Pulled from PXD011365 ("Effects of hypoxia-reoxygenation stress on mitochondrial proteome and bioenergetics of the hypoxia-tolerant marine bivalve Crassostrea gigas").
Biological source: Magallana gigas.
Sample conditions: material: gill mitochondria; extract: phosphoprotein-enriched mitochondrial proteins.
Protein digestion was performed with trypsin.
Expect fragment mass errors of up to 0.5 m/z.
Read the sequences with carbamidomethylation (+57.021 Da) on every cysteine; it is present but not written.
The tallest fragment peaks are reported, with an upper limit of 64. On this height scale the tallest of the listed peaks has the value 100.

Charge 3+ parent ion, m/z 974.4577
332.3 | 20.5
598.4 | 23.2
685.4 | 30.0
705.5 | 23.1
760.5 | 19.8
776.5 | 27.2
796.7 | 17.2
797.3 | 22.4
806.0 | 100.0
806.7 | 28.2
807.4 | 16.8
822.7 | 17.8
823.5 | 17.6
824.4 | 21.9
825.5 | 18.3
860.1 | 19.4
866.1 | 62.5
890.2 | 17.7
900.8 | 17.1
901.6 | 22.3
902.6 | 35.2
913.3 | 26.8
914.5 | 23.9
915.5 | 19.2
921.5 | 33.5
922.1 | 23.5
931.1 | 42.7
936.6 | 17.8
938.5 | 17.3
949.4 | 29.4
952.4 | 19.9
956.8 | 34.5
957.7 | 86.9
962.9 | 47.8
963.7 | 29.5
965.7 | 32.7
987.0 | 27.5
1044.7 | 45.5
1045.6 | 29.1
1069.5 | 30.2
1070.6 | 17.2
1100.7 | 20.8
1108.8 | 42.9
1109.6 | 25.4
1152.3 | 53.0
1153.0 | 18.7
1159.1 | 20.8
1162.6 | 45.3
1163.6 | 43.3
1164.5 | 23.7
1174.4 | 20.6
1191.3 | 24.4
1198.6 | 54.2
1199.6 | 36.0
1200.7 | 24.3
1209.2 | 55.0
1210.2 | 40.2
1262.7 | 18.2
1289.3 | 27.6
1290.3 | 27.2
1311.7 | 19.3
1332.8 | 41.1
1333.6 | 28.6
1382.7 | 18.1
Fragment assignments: {"y3 +GQK": 332.3, "y6 +FLL": 705.5, "y7 +A": 776.5, "y8 +H": 913.3, "y10 +VG": 1069.5, "y11 +E": 1198.6, "y12 +I": 1311.7, "y13 +A": 1382.7, "y15²⁺ +FN": 822.7, "y16²⁺ +S": 866.1, "y18²⁺ +LE": 987.0, "y19²⁺ +D": 1044.7, "y21²⁺ +SQ": 1152.3, "y22²⁺ +N": 1209.2, "y23²⁺ +C": 1289.3, "y23³⁺": 860.1, "y24²⁺ +S": 1332.8, "b8": 949.4, "b10 +LE": 1191.3, "b14²⁺": 806.0, "y9-H2O": 952.4, "b10-NH3": 1174.4, "y25³⁺ or y17-H2O²⁺": 921.5, "y20²⁺ or b20²⁺": 1108.8, "y10 iso1": 1070.6, "y11 iso1": 1199.6}
Leading candidate: CPSCNSQDLESFNAIEVGHAFLLGQK [99%]
Modifications: only the fixed ones
Precursor error: +1.0 ppm
Matched intensity: 46%
Bond coverage: 16 of 25
Source protein: Probable proline--tRNA ligase, mitochondrial (CGI_10019275, K1RN82)
Protein positions: 278-303
Stretches of unproven order: C1-P2, S6-Q7, L9-E10, F12-N13, V17-G18, F21-L23, G24-K26